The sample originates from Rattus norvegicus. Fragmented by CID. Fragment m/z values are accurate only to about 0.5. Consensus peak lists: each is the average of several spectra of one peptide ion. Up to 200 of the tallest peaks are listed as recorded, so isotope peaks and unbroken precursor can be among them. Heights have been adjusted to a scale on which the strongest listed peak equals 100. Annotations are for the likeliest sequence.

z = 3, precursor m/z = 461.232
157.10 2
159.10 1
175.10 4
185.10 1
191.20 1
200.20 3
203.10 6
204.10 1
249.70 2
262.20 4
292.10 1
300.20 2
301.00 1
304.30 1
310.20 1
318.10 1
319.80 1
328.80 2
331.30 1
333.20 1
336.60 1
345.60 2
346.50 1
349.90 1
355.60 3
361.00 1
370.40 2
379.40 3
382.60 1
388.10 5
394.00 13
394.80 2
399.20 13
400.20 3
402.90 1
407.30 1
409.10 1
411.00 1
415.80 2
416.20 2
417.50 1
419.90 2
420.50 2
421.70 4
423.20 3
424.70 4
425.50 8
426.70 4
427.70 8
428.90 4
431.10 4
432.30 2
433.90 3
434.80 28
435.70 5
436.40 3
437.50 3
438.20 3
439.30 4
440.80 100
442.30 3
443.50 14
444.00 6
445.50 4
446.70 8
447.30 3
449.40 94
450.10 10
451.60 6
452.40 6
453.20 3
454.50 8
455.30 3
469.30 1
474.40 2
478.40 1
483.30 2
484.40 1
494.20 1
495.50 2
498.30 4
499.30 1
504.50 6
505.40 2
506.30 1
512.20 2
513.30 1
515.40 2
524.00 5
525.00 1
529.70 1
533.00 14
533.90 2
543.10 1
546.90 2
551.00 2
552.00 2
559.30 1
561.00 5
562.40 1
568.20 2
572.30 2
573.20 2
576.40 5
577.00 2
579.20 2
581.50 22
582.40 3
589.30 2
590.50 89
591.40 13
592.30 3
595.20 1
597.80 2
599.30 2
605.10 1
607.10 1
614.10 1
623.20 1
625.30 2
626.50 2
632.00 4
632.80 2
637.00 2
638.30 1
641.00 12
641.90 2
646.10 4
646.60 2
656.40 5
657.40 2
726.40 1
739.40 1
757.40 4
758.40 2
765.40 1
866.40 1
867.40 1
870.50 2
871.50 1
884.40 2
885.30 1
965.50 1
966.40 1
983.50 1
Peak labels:
262.20 → y2 +SR
399.20 → y3 +H
498.30 → y4 +V
656.40 → y6 +GT
757.40 → y7 +T
533.00 → y10++ +GHL
590.50 → y11++ +D
394.00 → y11+++
641.00 → y12++ +T
203.10 → b2 +TT
512.20 → b5 +DGH
581.50 → y11-H2O++ or y5-H2O
400.20 → y3 isotope
499.30 → y4 isotope
657.40 → y6 isotope
758.40 → y7 isotope
Top candidate: TTDGHLTGTVHSR [high]
Modified residues: none; Theoretical neutral mass: 1380.6746 Da; Share of listed intensity explained: 26%; Bond coverage: 9 of 12; Protein match: N-acyl-aromatic-L-amino acid amidohydrolase (carboxylate-forming) (Acy3, Q5M876); Organism: Rattus norvegicus